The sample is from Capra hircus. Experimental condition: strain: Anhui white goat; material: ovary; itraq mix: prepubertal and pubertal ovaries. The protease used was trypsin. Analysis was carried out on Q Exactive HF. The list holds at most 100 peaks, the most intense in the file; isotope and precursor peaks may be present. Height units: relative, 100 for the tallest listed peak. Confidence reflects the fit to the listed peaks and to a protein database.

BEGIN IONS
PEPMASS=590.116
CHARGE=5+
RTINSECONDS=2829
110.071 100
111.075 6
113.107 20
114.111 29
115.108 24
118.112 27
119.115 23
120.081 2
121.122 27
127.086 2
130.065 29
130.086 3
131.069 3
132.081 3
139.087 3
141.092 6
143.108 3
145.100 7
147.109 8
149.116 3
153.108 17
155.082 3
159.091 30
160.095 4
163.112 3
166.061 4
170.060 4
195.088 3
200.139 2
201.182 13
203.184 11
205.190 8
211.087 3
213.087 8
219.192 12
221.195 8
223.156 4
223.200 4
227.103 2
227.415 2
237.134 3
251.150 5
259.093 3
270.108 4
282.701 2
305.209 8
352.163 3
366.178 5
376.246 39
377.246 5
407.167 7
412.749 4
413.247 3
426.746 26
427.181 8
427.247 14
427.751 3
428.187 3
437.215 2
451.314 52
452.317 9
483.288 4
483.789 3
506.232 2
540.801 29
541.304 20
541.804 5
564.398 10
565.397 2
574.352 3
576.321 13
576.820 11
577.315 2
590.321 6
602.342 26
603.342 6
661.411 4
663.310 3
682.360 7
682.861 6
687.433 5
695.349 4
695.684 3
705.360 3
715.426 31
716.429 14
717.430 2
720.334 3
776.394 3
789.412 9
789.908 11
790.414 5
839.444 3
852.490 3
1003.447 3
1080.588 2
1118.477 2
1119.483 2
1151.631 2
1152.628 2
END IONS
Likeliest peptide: [+304.2054]-APEIHLDAPDVDVHGPDWNLK[+304.2054], probability 0.99
Modifications: an iTRAQ 8-plex tag on the N-terminus and an iTRAQ 8-plex tag on K21
Molecular formula: C119[13C]14H204N34[15N]2O39
Calculated monoisotopic mass: 2945.5497 Da
Cleavages seen: 11 of 20
Measured neutral mass: 2945.544 Da
Peak labels:
m/z 110.07: imm H
m/z 111.08: imm H isotope
m/z 113.11: tag reporter
m/z 114.11: tag reporter
m/z 115.11: tag reporter
m/z 118.11: tag reporter
m/z 119.12: tag reporter
m/z 121.12: tag reporter
m/z 127.09: int(GP-CO)
m/z 155.08: int(GP)
m/z 159.09: imm W
m/z 160.10: imm W isotope
m/z 195.09: int(HG)
m/z 213.09: int(PD)
m/z 223.16: int(IH-CO)
m/z 227.10: int(PE)
m/z 237.13: int(VH)
m/z 251.15: int(IH)
m/z 270.11: int(GPD)
m/z 282.70: y2++
m/z 305.21: whole tag
m/z 352.16: int(DVH)
m/z 366.18: int(HLD)
m/z 376.25: b1
m/z 377.25: b1 isotope
m/z 407.17: int(HGPD)
m/z 426.75: b5++
m/z 427.18: int(PDVD)
m/z 427.25: b5++ isotope
m/z 427.75: b5++ 2nd isotope
m/z 428.19: int(PDVD) isotope
m/z 437.22: int(HLDA)
m/z 451.31: y1
m/z 452.32: y1 isotope
m/z 483.29: b6++
m/z 483.79: b6++ isotope
m/z 540.80: b7++
m/z 541.30: b7++ isotope
m/z 541.80: b7++ 2nd isotope
m/z 564.40: y2
m/z 565.40: y2 isotope
m/z 574.35: a3
m/z 576.32: b8++
m/z 576.82: b8++ isotope
m/z 602.34: b3
m/z 603.34: b3 isotope
m/z 661.41: y3-NH3
m/z 663.31: int(PDVDVH)
m/z 682.36: b10++
m/z 682.86: b10++ isotope
m/z 687.43: a4
m/z 715.43: b4
m/z 716.43: b4 isotope
m/z 717.43: b4 2nd isotope
m/z 789.41: b12++
m/z 789.91: b12++ isotope
m/z 790.41: b12++ 2nd isotope
m/z 852.49: b5
m/z 1080.59: b7
m/z 1151.63: b8
m/z 1152.63: b8 isotope